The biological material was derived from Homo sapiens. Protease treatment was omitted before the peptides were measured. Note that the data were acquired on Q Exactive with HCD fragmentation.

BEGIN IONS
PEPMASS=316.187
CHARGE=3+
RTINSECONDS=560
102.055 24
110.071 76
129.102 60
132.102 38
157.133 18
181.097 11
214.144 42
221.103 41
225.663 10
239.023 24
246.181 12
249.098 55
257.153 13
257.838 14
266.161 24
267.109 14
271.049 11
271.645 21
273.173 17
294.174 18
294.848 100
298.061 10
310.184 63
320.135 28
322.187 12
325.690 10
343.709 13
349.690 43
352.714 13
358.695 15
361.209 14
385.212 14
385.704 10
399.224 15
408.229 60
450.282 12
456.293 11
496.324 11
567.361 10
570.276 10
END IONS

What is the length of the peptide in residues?
Number of residues: 8.

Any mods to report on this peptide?
No, none.

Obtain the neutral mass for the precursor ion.
A neutral mass of 945.539 Da follows from (m/z − 1.00728) × 3.

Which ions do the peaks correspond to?
| m/z | ion |
|---|---|
| 132.102 | y1 |
| 496.324 | y4 |
| 273.173 | y7^3 |
| 267.109 | b2 |
| 358.695 | b6^2 |
| 408.229 | b7^2 |
| 249.098 | b2-18 |
| 320.135 | b3-18 |
| 570.276 | b5-18 |
| 349.690 | b6-18^2 |
| 399.224 | b7-18^2 |
| 102.055 | a1 |
| 310.184 | precursor-18^3 |
| 266.161 | internal HK |
| 322.187 | internal HAI |
| 450.282 | internal AIHK |
| 110.071 | Imm-H |

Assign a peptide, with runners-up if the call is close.
1. EHAIHKVL (prob. 0.98)